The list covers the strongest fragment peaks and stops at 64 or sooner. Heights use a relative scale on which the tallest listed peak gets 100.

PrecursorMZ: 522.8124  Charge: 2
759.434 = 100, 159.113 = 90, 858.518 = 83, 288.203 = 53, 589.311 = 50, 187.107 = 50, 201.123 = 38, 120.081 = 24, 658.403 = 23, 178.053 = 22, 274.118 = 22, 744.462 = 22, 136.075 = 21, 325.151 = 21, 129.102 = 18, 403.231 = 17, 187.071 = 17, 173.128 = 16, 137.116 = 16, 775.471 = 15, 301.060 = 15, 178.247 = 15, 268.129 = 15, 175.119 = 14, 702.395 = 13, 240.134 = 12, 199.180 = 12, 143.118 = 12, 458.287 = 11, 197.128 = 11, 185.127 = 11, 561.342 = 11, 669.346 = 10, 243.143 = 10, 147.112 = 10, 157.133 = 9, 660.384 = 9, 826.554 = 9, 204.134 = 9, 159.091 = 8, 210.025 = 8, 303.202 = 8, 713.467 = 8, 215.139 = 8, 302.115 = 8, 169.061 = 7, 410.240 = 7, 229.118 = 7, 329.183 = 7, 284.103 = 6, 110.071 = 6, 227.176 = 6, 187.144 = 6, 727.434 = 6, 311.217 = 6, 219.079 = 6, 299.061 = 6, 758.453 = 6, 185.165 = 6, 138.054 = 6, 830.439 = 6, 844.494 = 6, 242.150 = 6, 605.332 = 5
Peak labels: 311.217 y3 +GVK[+8.0142], 458.287 y4 +F, 658.403 y6 +SI, 858.518 y8 +VT, 187.107 b2 +SV, 137.116 y1-18, 159.113 a2, 120.081 immonium F
Match: SVVTSIFGVK[+8.0142], probability 99%
Calculated mass: 1043.6106 Da; Precursor error: -0.4 ppm; Explained intensity: 28%; Bonds covered: 4 of 9; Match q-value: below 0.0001; From protein: Isoleucine--tRNA ligase, cytoplasmic (IARS1, P41252); Taxon: Homo sapiens; Observed mass: 1043.610 Da; Order taken from the database: S1-V2, V3-T4, S5-I6, G8-K10

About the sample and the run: The sample is from Homo sapiens. Sample conditions: strain: PC-3; material: cells; extract: streptavidin pull-down of APEX-biotinylated proteins; silac mix: light empty-vector APEX control and heavy APEX-G3BP1. Enzyme used for proteolysis: trypsin. MS instrument: Orbitrap Fusion Lumos | fragmentation: HCD.